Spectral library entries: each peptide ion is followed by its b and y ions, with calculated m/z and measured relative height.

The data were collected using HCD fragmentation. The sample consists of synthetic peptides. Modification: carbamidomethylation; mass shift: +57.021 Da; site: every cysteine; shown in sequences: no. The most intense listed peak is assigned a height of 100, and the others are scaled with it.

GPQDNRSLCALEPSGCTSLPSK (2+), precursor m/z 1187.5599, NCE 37
    <147.1128, 22> [y1]
    <155.0815, 3> [b2]
    <234.1448, 39> [y2]
    <331.1976, 100> [y3]
    <444.2816, 12> [y4]
    <668.3110, 7> [b6]
    <868.4272, 6> [b8]
    <1028.4578, 6> [b9]
    <1033.4983, 11> [y10]
    <1099.4949, 14> [b10]
    <1212.5790, 15> [b11]
    <1341.6216, 84> [b12]

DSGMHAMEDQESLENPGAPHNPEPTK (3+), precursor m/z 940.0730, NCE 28
    <147.1128, 10> [y1]
    <248.1605, 3> [y2]
    <260.0877, 5> [b3]
    <345.2133, 48> [y3]
    <411.7089, 5> [y7++]
    <460.2352, 36> [y8++]
    <487.6707, 5> [b9++]
    <495.7538, 6> [y9++]
    <524.2645, 8> [y10++]
    <528.1871, 18> [b5]
    <551.7001, 9> [b10++]
    <571.3086, 37> [y5]
    <572.7909, 100> [y11++]
    <599.2242, 17> [b6]
    <616.2214, 17> [b11++]
    <629.8124, 28> [y12++]
    <659.7374, 20> [b12++]
    <685.3515, 20> [y6]
    <694.3337, 8> [y13++]
    <716.2794, 7> [b13++]
    <730.2647, 14> [b7]
    <750.8757, 3> [y14++]
    <780.8007, 8> [b14++]
    <794.3917, 3> [y15++]
    <822.4105, 5> [y7]
    <837.8221, 4> [b15++]
    <859.3073, 18> [b8]
    <886.3485, 3> [b16++]
    <914.8593, 7> [b17++]
    <919.4632, 95> [y8]
    <950.3778, 4> [b18++]
    <990.5003, 11> [y9]
    <1047.5217, 22> [y10]
    <1067.4337, 5> [b20++]
    <1102.3928, 14> [b10]
    <1110.4973, 8> [y20++]
    <1144.5746, 88> [y11]
    <1146.0159, 7> [y21++]
    <1172.9814, 5> [b22++]
    <1214.5453, 4> [y22++]
    <1231.4354, 18> [b11]
    <1258.6174, 25> [y12]
    <1318.4674, 22> [b12]
    <1387.6600, 17> [y13]
    <1431.5515, 9> [b13]
    <1560.5941, 17> [b14]
    <1674.6371, 14> [b15]

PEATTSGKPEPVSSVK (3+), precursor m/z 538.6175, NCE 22
    <147.1128, 7> [y1]
    <227.1026, 47> [b2]
    <298.1397, 15> [b3]
    <308.6869, 1> [y6++]
    <386.6954, 17> [b8++]
    <399.1874, 6> [b4]
    <421.7346, 48> [y8++]
    <435.2218, 3> [b9++]
    <499.7431, 14> [b10++]
    <514.2928, 5> [y10++]
    <557.8088, 8> [y11++]
    <587.2672, 6> [b6]
    <608.3326, 15> [y12++]
    <616.3665, 13> [y6]
    <644.2886, 7> [b7]
    <658.8564, 24> [y13++]
    <684.8357, 4> [b14++]
    <694.3750, 100> [y14++]
    <734.3699, 2> [b15++]
    <758.8963, 30> [y15++]
    <772.3835, 15> [b8]
    <842.4618, 31> [y8]

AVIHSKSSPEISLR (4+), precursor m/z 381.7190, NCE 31
    <171.1128, 15> [b2]
    <175.1190, 34> [y1]
    <188.1212, 5> [y3++]
    <244.6632, 2> [y4++]
    <288.2030, 16> [y2]
    <303.1714, 2> [b9+++]
    <357.7109, 2> [y6++]
    <375.2350, 100> [y3]
    <405.7271, 5> [b8++]
    <414.2263, 2> [y11+++]
    <421.2558, 5> [b4]
    <454.2534, 2> [b9++]
    <488.3191, 40> [y4]
    <508.2878, 2> [b5]
    <518.7747, 7> [b10++]
    <617.3617, 5> [y5]
    <620.8359, 2> [y11++]
    <714.4145, 4> [y6]